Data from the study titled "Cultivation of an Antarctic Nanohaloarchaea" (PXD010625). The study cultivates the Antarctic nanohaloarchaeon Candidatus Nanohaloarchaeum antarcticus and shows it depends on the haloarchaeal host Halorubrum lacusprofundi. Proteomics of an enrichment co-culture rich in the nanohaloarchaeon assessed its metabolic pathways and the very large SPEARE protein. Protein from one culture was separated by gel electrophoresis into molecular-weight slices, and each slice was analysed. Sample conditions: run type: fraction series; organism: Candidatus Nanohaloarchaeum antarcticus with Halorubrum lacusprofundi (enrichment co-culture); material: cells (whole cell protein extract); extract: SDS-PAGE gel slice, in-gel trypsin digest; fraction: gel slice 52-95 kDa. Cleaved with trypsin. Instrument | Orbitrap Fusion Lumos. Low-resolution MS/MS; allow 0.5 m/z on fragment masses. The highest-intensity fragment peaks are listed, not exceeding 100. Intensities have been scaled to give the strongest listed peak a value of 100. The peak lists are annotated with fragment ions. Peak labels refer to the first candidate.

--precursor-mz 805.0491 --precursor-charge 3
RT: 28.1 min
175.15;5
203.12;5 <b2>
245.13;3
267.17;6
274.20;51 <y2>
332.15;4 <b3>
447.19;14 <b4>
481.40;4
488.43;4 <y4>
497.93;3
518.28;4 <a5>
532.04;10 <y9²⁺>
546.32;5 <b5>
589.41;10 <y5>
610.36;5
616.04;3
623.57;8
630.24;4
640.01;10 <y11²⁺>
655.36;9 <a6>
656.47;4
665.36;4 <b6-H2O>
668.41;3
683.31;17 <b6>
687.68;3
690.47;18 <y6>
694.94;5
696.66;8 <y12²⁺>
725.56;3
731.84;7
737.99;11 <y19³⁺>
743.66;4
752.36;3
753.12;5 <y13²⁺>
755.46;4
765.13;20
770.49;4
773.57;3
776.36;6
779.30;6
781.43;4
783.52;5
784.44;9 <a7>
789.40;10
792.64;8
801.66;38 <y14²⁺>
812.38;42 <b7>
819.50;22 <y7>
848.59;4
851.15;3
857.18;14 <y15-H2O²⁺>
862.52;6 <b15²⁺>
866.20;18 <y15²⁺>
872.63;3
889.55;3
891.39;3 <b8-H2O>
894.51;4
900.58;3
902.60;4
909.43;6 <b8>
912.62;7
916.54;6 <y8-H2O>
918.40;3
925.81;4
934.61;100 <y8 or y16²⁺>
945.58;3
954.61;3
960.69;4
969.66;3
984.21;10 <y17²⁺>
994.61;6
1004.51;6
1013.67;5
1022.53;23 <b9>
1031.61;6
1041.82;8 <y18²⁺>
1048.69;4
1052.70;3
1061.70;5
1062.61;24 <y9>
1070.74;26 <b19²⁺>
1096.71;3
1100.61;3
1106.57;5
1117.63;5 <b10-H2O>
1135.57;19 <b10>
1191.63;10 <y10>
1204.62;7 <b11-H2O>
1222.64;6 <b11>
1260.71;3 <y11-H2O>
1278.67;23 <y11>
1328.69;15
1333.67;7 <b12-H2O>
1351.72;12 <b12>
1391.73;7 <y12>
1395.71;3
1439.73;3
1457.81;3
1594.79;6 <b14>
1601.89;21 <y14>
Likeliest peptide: SDEDVHEPLLSEKDETTVDVR 0.99
Theoretical neutral mass: 2412.1292 Da | Explained intensity: 72% | Bonds covered: 16 of 20 | Precursor neutral mass: 2412.125 Da | Order taken from the database: S1-D2, K13-D14, V18-D19, V20-R21